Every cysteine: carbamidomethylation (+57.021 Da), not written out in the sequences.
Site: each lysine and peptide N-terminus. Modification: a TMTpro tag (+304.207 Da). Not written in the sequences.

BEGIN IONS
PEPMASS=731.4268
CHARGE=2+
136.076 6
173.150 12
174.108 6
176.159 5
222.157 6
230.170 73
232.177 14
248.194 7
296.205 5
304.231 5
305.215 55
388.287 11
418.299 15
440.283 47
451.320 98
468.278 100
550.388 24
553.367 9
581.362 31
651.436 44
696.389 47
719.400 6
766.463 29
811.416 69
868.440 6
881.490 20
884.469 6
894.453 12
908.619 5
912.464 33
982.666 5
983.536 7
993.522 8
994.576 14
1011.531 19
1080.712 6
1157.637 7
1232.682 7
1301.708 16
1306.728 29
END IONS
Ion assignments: [(136.076, "Imm-Y"), (305.215, "cleaved tag"), (440.283, "a1"), (451.320, "y1"), (468.278, "b1"), (550.388, "y2"), (553.367, "a2"), (581.362, "b2"), (651.436, "y3"), (696.389, "b3"), (766.463, "y4"), (811.416, "b4"), (881.490, "y5"), (884.469, "a5"), (894.453, "b5-H2O"), (912.464, "b5"), (983.536, "a6"), (993.522, "b6-H2O"), (994.576, "y6"), (1011.531, "b6")]
Rank 1: YIDDTVK
Match confidence: firm
Also possible: none found
Molecular formula: C54[13C]14H110N10[15N]4O20; Calculated monoisotopic mass: 1460.8372 Da; Precursor error: +1.3 ppm; Bonds covered: 6 of 6; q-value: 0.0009; Order taken from the database: none

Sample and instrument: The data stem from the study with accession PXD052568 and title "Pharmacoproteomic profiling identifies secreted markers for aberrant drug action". Biological source: Homo sapiens. Experimental condition: strain: HepaRG. The peptides result from digestion with trypsin.